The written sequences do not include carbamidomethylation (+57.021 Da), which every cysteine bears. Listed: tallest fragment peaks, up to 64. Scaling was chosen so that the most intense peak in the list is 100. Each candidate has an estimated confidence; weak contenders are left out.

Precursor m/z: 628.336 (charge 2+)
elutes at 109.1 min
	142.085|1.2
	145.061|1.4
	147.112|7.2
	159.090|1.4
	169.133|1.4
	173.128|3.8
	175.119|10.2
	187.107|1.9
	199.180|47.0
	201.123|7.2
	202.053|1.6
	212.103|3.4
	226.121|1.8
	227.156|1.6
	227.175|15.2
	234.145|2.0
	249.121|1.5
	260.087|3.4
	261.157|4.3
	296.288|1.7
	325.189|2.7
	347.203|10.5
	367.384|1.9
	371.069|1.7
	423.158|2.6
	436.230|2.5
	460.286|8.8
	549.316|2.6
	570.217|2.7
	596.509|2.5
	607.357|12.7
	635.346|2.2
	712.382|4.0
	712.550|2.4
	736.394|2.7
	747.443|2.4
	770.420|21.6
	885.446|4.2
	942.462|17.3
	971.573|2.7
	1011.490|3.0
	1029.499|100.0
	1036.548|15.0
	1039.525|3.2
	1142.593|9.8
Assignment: LLSGDYFIATR (99%)
Molecular formula: C58H90N14O17
Intensity explained: 78%
Source protein: Penicillin-binding protein 1B (mrcB, Q6MI27)
Location: 109-119
Assignments:
mz,ion
145.061,SG internal
173.128,LS-28 internal
175.119,y1
199.180,a2
201.123,LS internal
227.175,b2
260.087,SGD internal
261.157,FI internal
347.203,y3
460.286,y4
607.357,y5
770.420,y6
885.446,y7
942.462,y8
1011.490,y9-18
1029.499,y9
1142.593,y10

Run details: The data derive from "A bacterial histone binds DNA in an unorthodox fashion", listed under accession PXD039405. Sample conditions: organism: Bdellovibrio bacteriovorus; material: cells; extract: whole cell extract; method: Q Exactive, HCD, 120 min gradient. Digestion enzyme: trypsin. Frag. method: HCD.